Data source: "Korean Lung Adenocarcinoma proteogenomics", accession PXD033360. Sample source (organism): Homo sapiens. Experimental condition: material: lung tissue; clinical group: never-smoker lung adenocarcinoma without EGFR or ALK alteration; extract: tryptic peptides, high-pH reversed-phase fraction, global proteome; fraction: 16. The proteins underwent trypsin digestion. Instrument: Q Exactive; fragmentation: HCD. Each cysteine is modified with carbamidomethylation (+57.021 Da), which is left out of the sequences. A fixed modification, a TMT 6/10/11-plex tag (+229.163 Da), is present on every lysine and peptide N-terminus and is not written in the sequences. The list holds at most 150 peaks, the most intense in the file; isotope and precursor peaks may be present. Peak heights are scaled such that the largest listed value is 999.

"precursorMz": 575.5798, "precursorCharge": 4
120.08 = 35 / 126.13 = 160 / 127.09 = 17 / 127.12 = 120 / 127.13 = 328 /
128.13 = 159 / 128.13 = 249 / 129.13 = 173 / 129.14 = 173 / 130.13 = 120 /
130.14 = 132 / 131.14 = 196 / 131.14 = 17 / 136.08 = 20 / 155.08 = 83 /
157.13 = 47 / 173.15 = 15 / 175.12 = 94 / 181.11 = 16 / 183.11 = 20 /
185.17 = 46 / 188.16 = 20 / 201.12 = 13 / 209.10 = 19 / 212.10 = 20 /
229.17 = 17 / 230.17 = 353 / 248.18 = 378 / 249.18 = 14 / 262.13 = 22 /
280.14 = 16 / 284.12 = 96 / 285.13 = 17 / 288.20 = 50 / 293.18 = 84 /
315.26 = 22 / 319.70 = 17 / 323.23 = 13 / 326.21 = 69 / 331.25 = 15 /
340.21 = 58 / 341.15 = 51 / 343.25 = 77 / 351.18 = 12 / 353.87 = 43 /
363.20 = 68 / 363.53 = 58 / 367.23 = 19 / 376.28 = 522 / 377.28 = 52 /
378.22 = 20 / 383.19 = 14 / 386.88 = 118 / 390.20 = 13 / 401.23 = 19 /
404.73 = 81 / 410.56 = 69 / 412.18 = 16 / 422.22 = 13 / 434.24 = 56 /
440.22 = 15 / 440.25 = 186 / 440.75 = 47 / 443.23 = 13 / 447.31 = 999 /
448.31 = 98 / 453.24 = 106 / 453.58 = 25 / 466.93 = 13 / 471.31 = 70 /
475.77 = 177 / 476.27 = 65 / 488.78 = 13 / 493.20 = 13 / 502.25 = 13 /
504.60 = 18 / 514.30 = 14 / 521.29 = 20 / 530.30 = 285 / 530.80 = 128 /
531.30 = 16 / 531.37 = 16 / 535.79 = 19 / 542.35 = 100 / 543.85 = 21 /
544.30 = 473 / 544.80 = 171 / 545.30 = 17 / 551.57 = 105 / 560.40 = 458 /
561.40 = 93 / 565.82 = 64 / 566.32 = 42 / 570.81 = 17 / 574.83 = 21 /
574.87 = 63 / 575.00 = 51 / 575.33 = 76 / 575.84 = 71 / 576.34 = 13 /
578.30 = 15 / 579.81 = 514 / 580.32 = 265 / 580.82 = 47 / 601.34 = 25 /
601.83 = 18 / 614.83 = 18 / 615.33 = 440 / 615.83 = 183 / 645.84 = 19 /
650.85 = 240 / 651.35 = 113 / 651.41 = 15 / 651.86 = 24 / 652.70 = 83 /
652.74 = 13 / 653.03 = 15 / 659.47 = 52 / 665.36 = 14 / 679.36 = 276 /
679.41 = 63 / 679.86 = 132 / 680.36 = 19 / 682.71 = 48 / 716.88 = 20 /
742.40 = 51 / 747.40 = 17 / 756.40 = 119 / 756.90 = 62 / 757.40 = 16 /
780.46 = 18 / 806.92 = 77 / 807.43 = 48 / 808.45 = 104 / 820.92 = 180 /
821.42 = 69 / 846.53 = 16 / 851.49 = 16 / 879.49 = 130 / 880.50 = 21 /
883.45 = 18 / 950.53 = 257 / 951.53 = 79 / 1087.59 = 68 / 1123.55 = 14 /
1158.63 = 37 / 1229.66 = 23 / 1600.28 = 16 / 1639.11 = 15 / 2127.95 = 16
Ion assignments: y1 at 376.28, y2 at 447.31, y3 at 560.40, y4 at 659.47, b1 at 343.25, b2 at 471.31, b3 at 542.35, b4 at 679.41, b4++ at 340.21, b5 at 808.45, b5++ at 404.73, b6 at 879.49, b6++ at 440.25, b7 at 950.53, b7++ at 475.77, b8 at 1087.59, b8++ at 544.30, b8+++ at 363.20, b9 at 1158.63, b9++ at 579.81, b9+++ at 386.88, b10 at 1229.66, b10++ at 615.33, b10+++ at 410.56, b11++ at 650.85, b11+++ at 434.24, b12++ at 679.36, b12+++ at 453.24, b14++ at 756.40, b14+++ at 504.60, b15++ at 820.92, b9-H2O++ at 570.81, b14-H2O++ at 747.40, a1 at 315.26, a5 at 780.46, a6 at 851.49, GP-CO internal at 127.09, GP internal at 155.08, AH-CO internal at 181.11, AH internal at 209.10, GPG internal at 212.10, AAH internal at 280.14, PGE internal at 284.12, GPGE internal at 341.15, AAHA internal at 351.18, PGEV internal at 383.19, intact tag at 230.17, reporter ion at 126.13, reporter ion at 127.12, reporter ion at 127.13, reporter ion at 128.13, reporter ion at 128.13, reporter ion at 129.13, reporter ion at 129.14, reporter ion at 130.13, reporter ion at 130.14, reporter ion at 131.14, reporter ion at 131.14, PGE internal iso1 at 285.13, b8+++ iso1 at 363.53, y1 iso1 at 377.28, b6++ iso1 at 440.75, y2 iso1 at 448.31, b12+++ iso1 at 453.58, b7++ iso1 at 476.27, b8++ iso1 at 544.80, b8++ iso2 at 545.30, y3 iso1 at 561.40, b9++ iso1 at 580.32, b9++ iso2 at 580.82, b10++ iso1 at 615.83, b11++ iso1 at 651.35, b11++ iso2 at 651.86, b12++ iso1 at 679.86, b12++ iso2 at 680.36, b14++ iso1 at 756.90, b14++ iso2 at 757.40, b15++ iso1 at 821.42, b6 iso1 at 880.50, b7 iso1 at 951.53
Putative peptide: LQAHEAAHAAAGPGEVLAK (99%)
PTMs: only the fixed ones; Theoretical neutral mass: 2298.2850 Da; Error: +2.2 ppm; Backbone bonds with an ion: 17 of 18; Source protein: Zinc finger protein 574 (ZNF574, Q6ZN55); Protein positions: 682-700; Protein's organism: Homo sapiens; Precursor neutral mass: 2298.290 Da; Residues the ladder does not order: P13-G14